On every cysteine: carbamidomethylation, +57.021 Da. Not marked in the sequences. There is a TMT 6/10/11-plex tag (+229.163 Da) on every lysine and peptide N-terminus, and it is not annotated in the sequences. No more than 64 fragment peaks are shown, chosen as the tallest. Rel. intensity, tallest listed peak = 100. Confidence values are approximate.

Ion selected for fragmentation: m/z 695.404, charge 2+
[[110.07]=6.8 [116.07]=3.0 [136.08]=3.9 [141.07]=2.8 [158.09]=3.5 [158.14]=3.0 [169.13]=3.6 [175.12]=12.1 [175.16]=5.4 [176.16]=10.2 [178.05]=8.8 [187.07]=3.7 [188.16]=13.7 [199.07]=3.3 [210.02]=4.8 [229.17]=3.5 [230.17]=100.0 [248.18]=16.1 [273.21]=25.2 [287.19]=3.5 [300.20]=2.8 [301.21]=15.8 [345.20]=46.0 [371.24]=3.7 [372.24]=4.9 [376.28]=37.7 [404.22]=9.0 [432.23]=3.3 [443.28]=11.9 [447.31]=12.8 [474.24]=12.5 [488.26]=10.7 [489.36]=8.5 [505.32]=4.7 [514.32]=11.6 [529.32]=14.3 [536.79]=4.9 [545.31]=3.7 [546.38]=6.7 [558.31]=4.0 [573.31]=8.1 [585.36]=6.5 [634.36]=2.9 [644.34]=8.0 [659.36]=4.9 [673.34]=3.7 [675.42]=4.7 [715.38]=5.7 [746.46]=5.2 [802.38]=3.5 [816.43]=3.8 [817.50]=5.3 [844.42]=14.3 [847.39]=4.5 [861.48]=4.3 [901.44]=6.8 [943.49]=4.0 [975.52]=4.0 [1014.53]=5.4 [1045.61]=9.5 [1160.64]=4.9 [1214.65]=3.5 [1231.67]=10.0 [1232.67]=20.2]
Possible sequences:
  N(+0.98)EVAAEVAK - 99%
Formula: C55[13C]8H106N12[15N]2O20
Calculated monoisotopic mass: 1388.7917 Da
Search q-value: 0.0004
Taxon: Homo sapiens
Neutral mass: 1388.793 Da
Annotated peaks: whole tag (230.17), b1 (345.20), y1 (376.28), b6 (844.42), y2 (447.31), b2 (474.24), y8 (1045.61), b3 (573.31), b4 (644.34), y3 (546.38), b5 (715.38), b8 (1014.53), y6 (817.50), y5 (746.46), y4 (675.42), b7 (943.49), a6 (816.43), a3 (545.31)

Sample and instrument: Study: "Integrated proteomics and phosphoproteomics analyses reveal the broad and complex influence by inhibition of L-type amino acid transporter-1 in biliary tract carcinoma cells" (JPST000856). The origin of the sample is Homo sapiens. Conditions of this sample: strain: KKU-213; material: biliary tract cancer cells; extract: whole proteome. Peptides were generated by digestion with trypsin. For these measurements the instrument was Q Exactive.